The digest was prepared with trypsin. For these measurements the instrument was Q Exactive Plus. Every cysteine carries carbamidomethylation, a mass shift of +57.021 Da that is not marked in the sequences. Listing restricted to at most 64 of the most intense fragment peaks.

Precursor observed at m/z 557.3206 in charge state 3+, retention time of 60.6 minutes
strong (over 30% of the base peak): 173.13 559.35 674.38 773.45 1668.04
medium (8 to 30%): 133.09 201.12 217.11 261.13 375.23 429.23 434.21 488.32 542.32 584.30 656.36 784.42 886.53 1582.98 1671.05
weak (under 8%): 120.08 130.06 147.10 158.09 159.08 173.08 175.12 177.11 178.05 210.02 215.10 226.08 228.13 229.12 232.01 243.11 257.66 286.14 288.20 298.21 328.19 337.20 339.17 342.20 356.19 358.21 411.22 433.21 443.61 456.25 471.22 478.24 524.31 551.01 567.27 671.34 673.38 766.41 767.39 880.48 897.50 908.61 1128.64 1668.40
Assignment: TVLDINQLVDAISLR (prob. 99%)
Mods: none
Calculated monoisotopic mass: 1668.9410 Da
Mass error: -0.6 ppm
Share of listed intensity explained: 67%
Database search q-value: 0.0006
Observed mass: 1668.940 Da
Order taken from the database: T1-V2, L3-D4
Fragment matches: 158.09 = y1-NH3, 173.13 = a2, 175.12 = y1, 201.12 = b2, 215.10 = int(VD), 228.13 = int(IN), 229.12 = int(LD), 243.11 = int(NQ), 286.14 = int(VDA), 288.20 = y2, 328.19 = int(VLD), 342.20 = int(LDI), 356.19 = int(INQ), 358.21 = y3-NH3, 375.23 = y3, 411.22 = b4-H2O, 429.23 = b4, 471.22 = int(DINQ), 488.32 = y4, 524.31 = b5-H2O, 542.32 = b5, 559.35 = y5, 656.36 = b6, 674.38 = y6, 766.41 = b7-H2O, 767.39 = b7-NH3, 773.45 = y7, 784.42 = b7, 886.53 = y8, 897.50 = b8, 1128.64 = y10